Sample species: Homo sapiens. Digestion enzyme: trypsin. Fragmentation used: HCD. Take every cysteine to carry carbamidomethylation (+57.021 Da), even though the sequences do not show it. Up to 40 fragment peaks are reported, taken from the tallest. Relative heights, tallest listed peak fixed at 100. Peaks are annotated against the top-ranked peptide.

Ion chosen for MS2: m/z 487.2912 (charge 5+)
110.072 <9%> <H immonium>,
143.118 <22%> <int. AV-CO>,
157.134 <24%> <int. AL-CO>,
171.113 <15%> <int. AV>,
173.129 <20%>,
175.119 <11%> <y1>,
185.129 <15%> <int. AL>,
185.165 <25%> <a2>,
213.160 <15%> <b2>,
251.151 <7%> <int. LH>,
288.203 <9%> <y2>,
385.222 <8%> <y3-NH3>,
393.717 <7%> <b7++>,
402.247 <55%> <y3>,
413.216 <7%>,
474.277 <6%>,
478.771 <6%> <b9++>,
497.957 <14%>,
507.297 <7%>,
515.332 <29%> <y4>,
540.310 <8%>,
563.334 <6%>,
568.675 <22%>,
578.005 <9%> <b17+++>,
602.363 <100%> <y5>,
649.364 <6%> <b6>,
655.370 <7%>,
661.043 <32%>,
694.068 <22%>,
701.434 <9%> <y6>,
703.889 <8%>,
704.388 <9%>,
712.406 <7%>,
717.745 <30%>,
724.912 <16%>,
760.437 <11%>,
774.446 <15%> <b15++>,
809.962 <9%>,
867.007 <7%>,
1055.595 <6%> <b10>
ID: VILHGEHAVVHGKVALAVSLNLR (confidence 98%)
Modified residues: none; Chemical formula: C110H186N34O28; Error: +0.8 ppm; Cleavages seen: 12 of 22; Protein: Mevalonate kinase (MVK, Q03426); Location: 14-36; Precursor neutral mass: 2431.420 Da